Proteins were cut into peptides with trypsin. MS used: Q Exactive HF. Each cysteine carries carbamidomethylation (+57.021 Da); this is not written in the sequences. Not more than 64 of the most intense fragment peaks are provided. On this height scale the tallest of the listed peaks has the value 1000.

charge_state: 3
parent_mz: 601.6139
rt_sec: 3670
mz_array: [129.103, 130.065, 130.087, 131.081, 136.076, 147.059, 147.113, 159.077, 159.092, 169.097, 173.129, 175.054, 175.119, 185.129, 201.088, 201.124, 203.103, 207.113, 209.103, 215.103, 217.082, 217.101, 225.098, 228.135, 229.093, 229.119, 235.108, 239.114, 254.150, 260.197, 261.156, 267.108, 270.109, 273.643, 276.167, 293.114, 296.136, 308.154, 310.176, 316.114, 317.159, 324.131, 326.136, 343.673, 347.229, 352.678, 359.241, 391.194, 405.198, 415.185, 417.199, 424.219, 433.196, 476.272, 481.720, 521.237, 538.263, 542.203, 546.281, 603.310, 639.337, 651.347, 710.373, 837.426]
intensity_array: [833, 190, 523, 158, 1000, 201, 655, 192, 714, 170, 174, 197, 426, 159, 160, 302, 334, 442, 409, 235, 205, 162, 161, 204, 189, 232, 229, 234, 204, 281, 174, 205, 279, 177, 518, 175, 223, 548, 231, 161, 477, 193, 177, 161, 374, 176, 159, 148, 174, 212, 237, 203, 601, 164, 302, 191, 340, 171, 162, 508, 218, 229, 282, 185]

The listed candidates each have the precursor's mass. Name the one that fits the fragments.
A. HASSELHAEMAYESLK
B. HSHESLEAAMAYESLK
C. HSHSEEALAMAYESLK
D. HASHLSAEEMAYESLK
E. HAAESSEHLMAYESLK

D
b and y ions that find a matching peak: 10 for A, 8 for B, 8 for C, 16 for D and 9 for E.

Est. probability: 90%
Fragment ions:
m/z 129.10: y1-H2O
m/z 130.09: y1-NH3
m/z 131.08: AS-CO internal
m/z 136.08: Y immonium
m/z 147.11: y1
m/z 159.08: AS internal
m/z 173.13: LS-CO internal
m/z 201.09: AE internal
m/z 201.12: LS internal
m/z 207.11: AY-CO internal
m/z 209.10: b2
m/z 217.08: ES internal
m/z 217.10: b4^2
m/z 225.10: SH internal
m/z 235.11: AY internal
m/z 260.20: y2
m/z 273.64: b5^2
m/z 293.11: YE internal
m/z 296.14: b3
m/z 308.15: b6-H2O^2
m/z 317.16: b6^2
m/z 343.67: b7-H2O^2
m/z 347.23: y3
m/z 352.68: b7^2
m/z 405.20: a4
m/z 415.19: b4-H2O
m/z 417.20: b8^2
m/z 433.20: b4
m/z 476.27: y4
m/z 481.72: b9^2
m/z 546.28: b5
m/z 639.34: y5
m/z 710.37: y6